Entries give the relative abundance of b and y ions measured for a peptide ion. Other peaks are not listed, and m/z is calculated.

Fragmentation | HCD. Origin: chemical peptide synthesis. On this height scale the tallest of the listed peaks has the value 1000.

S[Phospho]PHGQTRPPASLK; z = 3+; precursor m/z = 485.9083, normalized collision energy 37
(147.1128 1000) <y1>; (527.8038 600) <y10 2+>; (612.3715 310) <y6>; (596.3333 290) <y11 2+>; (1054.6003 140) <y10>
(260.1969 130) <y2>; (306.6894 90) <y6 2+>; (869.5203 80) <y8>

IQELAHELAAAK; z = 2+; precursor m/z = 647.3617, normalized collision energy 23
(1052.5735 1000) <y10>; (242.1499 667) <b2>; (590.8196 667) <y11 2+>; (739.4097 667) <y7>; (371.1925 333) <b3>
(810.4468 333) <y8>; (923.5309 333) <y9>

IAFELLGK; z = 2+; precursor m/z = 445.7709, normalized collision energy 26
(706.4134 1000) <y6>; (777.4505 680) <y7>; (185.1284 320) <b2>; (559.3450 110) <y5>; (430.3024 90) <y4>
(353.7103 70) <y6 2+>; (317.2183 60) <y3>; (204.1343 40) <y2>; (461.2395 20) <b4>; (574.3235 20) <b5>

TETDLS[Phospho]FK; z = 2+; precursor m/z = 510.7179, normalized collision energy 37
(231.0975 1000) <b2>; (294.1812 750) <y2>; (147.1128 630) <y1>; (790.3383 110) <y6>; (461.1796 70) <y3>
(689.2906 40) <y5>

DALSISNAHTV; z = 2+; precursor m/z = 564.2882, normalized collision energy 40
(187.0713 1000) <b2>; (110.0706 604) <imm H>; (356.1928 539) <y3>; (628.3049 417) <y6>; (828.4210 297) <y8>
(300.1554 264) <b3>; (741.3890 165) <y7>; (387.1874 121) <b4>; (427.2299 121) <y4>; (219.1339 77) <y2>
(541.2729 77) <y5>; (455.2249 55) <b9 2+>; (118.0863 22) <y1>; (941.5051 22) <y9>

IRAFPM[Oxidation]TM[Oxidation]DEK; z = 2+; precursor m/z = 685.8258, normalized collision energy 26
(276.1554 1000) <y2>; (488.2980 583) <b4>; (1095.4962 500) <b9>; (147.1128 333) <y1>; (883.3536 250) <y7>
(1224.5388 250) <b10>; (270.1924 167) <b2>; (1101.4591 167) <y9>; (391.1823 83) <y3>; (639.2654 83) <y5>
(732.3862 83) <b6>

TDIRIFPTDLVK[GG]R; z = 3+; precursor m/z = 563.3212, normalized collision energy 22
(516.3253 1000) <y3>; (746.4196 780) <b6>; (417.2568 650) <y2>; (471.7720 600) <y7 2+>; (744.4363 590) <y5>
(530.2771 560) <b9 2+>; (1059.5470 510) <b9>; (586.8192 420) <b10 2+>; (629.4093 400) <y4>; (736.4408 390) <y11 2+>
(472.7636 310) <b8 2+>; (315.2083 280) <y4 2+>; (422.2398 250) <b7 2+>; (845.4839 230) <y6>; (942.5367 230) <y7>
(373.7134 220) <b6 2+>; (599.3511 170) <b5>; (679.8988 170) <y10 2+>; (636.3533 160) <b11 2+>; (217.0819 150) <b2>
(372.7218 150) <y5 2+>; (545.3062 150) <y8 2+>; (175.1190 130) <y1>; (258.6663 130) <y3 2+>; (1172.6310 120) <b10>
(944.5200 110) <b8>; (843.4723 70) <b7>; (793.9543 60) <y12 2+>

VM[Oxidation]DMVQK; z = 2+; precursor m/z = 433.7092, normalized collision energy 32
(147.1128 1000) <y1>; (767.3427 990) <y6>; (620.3073 850) <y5>; (362.1380 470) <b3>; (275.1714 430) <y2>
(374.2398 370) <y3>; (493.1785 320) <b4>; (505.2803 160) <y4>; (247.1111 100) <b2>

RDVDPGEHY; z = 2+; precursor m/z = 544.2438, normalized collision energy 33
(486.2307 1000) <b4>; (769.3475 480) <b7>; (602.2569 410) <y5>; (319.1401 230) <y2>; (453.7068 130) <b8 2+>
(640.3049 80) <b6>; (182.0812 50) <y1>; (272.1353 30) <b2>; (371.2037 20) <b3>; (448.1827 20) <y3>
(505.2041 20) <y4>; (906.4064 20) <b8>

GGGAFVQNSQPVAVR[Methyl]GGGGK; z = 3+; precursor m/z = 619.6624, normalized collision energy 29
(684.8707 1000) <y14 2+>; (734.4050 900) <y15 2+>; (620.8415 540) <y13 2+>; (807.9391 540) <y16 2+>; (911.5421 500) <y10>
(243.1088 470) <b4>; (390.1772 370) <b5>; (456.2747 370) <y10 2+>; (172.0717 240) <b3>; (563.8200 230) <y12 2+>
(489.2456 190) <b6>; (715.4210 130) <y8>; (375.1987 80) <y5>; (520.3040 50) <y11 2+>; (545.3154 50) <y6>
(644.3839 50) <y7>; (358.2141 40) <y8 2+>; (617.3042 40) <b7>; (1039.6007 40) <y11>; (1126.6327 40) <y12>
(115.0502 30) <b2>; (814.4894 30) <y9>; (871.9684 30) <y18 2+>; (1240.6757 30) <y13>; (273.1613 20) <y6 2+>
(318.1772 20) <y4>; (843.4577 20) <y17 2+>; (731.3471 10) <b8>

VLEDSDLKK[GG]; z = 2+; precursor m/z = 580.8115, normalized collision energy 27
(948.4633 1000) <y7>; (213.1598 490) <b2>; (819.4207 390) <y6>; (531.2773 190) <y8 2+>; (704.3937 160) <y5>
(1061.5474 130) <y8>; (502.3347 100) <y3>; (261.1557 80) <y1>; (342.2024 80) <b3>; (389.2507 80) <y2>
(474.7353 60) <y7 2+>; (617.3617 60) <y4>; (457.2293 40) <b4>; (659.2883 20) <b6>; (544.2613 10) <b5>